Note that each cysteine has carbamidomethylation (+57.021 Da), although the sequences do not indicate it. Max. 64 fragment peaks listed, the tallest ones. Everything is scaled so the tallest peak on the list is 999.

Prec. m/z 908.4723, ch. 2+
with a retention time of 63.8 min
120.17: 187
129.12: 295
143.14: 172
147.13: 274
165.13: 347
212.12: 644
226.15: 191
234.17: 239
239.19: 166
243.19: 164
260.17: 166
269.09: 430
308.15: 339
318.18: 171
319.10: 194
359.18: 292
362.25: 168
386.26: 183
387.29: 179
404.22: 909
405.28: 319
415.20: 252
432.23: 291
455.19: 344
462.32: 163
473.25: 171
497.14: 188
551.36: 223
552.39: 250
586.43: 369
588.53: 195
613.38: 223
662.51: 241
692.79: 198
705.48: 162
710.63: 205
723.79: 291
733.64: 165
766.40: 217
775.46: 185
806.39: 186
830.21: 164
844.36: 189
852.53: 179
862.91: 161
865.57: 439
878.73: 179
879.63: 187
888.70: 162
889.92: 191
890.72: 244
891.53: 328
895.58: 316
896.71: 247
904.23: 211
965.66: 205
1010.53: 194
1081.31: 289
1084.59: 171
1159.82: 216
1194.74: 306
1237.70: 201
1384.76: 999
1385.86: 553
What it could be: no reliable match
Measured neutral mass: 1814.930 Da

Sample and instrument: Taxon: Mus musculus. enzyme=trypsin. Instrument: Orbitrap Fusion ETD; fragmentation: HCD. The fragment scans are low resolution (about ±0.5 m/z).